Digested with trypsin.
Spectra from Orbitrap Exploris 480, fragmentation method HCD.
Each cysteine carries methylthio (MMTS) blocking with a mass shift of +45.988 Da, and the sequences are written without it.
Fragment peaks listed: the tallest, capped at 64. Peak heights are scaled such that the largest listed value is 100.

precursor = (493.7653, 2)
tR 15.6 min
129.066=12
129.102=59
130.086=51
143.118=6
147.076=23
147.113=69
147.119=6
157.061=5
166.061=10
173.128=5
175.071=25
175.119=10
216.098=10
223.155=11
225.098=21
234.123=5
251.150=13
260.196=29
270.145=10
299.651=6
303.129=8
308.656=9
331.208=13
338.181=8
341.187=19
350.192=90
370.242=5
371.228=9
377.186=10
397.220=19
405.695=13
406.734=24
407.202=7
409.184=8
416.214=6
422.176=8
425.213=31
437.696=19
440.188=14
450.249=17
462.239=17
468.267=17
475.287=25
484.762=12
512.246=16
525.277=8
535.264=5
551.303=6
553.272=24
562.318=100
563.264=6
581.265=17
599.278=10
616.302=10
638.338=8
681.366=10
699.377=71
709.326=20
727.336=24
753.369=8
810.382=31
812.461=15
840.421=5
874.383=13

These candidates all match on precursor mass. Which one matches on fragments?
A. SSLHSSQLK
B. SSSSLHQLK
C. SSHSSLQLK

SSLHSSQLK, candidate A.

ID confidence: very strong
Marked peaks: y1 147.113, y2 260.196, y4 475.287, y5 562.318, y6 699.377, y6²⁺ 350.192, y7 812.461, y7²⁺ 406.734, y8²⁺ 450.249, b2 175.071, b4 425.213, b5 512.246, b6 599.278, b7 727.336, b8 840.421, y1-H2O 129.102, y1-NH3 130.086, y3-H2O 370.242, y3-NH3 371.228, y6-H2O 681.366, y6-H2O²⁺ 341.187, b2-H2O 157.061, b3-H2O 270.145, b4-H2O 407.202, b6-H2O 581.265, b7-H2O 709.326, a2 147.076, a4 397.220, parent-H2O²⁺ 484.762, SQ internal 216.098, LH-CO internal 223.155, HS internal 225.098, LH internal 251.150, SSQ internal 303.129, SLH internal 338.181, SSQL internal 416.214, HSSQ internal 440.188